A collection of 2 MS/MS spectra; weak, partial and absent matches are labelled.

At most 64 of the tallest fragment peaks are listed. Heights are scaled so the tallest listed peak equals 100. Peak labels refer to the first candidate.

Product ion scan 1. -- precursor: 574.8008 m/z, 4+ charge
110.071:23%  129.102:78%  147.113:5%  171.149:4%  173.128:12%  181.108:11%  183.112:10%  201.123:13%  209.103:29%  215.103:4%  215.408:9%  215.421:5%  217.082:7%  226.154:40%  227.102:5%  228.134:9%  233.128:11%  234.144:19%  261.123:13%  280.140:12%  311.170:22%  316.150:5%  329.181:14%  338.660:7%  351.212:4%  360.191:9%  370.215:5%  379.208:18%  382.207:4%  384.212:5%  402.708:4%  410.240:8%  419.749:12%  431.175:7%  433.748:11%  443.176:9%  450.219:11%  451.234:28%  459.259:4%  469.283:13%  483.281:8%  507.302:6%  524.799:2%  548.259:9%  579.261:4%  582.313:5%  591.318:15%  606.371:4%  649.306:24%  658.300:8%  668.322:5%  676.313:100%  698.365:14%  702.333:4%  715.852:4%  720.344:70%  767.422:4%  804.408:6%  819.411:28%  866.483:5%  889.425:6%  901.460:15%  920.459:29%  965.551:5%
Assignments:
- y1, 147.11
- y2, 234.14
- y4, 450.22
- y5, 579.26
- y6, 676.31
- y6²⁺, 338.66
- y7, 804.41
- y7²⁺, 402.71
- y8, 901.46
- y8²⁺, 451.23
- y13²⁺, 715.85
- b2, 209.10
- b3, 280.14
- b4, 379.21
- b5, 507.30
- b7, 767.42
- b7²⁺, 384.21
- b8, 866.48
- b8²⁺, 433.75
- b9, 965.55
- b9²⁺, 483.28
- b11²⁺, 591.32
- b13²⁺, 698.37
- y1-H2O, 129.10
- y6-H2O, 658.30
- b10-H2O²⁺, 524.80
- b11-H2O²⁺, 582.31
- a2, 181.11
- a4, 351.21
- internal VT-CO, 173.13
- internal VT-H2O, 183.11
- internal VT, 201.12
- internal DV, 215.10
- internal TD, 217.08
- internal KP, 226.15
- internal PT(fo), 227.10
- internal PY-CO, 233.13
- internal PY, 261.12
- internal VTD, 316.15
- internal PYV, 360.19
- internal TDVD, 431.18
- internal PT(fo)SE, 443.18
- internal PYVV, 459.26
- internal PKPT(fo)SE, 668.32
- immonium H, 110.07
Best match: HAAVKPYVVTDVDPKPT(fo)SESK
Estimated confidence: 80%
Other possibilities: HAAVKPYVVTDVDPKPTS(fo)ESK (10%)
Localization is not certain.

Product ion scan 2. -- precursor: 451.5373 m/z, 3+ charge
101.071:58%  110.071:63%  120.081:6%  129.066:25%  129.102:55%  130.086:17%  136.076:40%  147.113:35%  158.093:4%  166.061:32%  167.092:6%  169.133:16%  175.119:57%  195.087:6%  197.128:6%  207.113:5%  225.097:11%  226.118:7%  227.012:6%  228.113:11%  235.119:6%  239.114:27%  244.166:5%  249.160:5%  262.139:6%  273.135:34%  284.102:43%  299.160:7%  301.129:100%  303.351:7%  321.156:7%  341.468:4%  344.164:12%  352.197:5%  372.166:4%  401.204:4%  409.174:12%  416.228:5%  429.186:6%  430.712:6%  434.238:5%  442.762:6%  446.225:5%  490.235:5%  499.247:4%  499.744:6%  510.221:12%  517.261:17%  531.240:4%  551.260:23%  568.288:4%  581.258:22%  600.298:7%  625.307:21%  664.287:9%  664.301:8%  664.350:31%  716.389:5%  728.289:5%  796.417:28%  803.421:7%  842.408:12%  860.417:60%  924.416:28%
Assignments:
- y1, 147.11
- y2, 262.14
- y3, 409.17
- y4, 510.22
- y6, 728.29
- y8, 924.42
- y9²⁺, 531.24
- b2, 129.07
- b4, 429.19
- b6, 625.31
- y1-H2O, 129.10
- y1-NH3, 130.09
- y4-CH4SO, 446.23
- y8-CH4SO, 860.42
- a2, 101.07
- internal AYH, 372.17
- immonium H, 110.07
- immonium Y, 136.08
Best match: GAYHPVMSTM(ox)DK
Estimated confidence: 75%
Other possibilities: GAYHPVM(ox)STMDK (25%)
Localization is not certain.

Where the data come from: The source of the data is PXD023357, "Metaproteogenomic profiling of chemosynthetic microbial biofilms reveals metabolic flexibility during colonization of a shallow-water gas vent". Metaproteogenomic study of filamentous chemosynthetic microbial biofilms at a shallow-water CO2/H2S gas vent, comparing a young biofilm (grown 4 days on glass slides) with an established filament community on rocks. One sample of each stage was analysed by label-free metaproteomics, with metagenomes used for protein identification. Experimental condition: organism: microbial mat metagenome (Epsilon- and Gammaproteobacteria); material: filamentous microbial biofilm; setting: shallow-water marine gas vent, about 3 m depth; extract: total protein, Laemmli buffer and urea, in-gel trypsin digest; method: label-free nanoLC-MS/MS, C18, Q Exactive HF, data-dependent acquisition. Digestion of the proteins employed trypsin.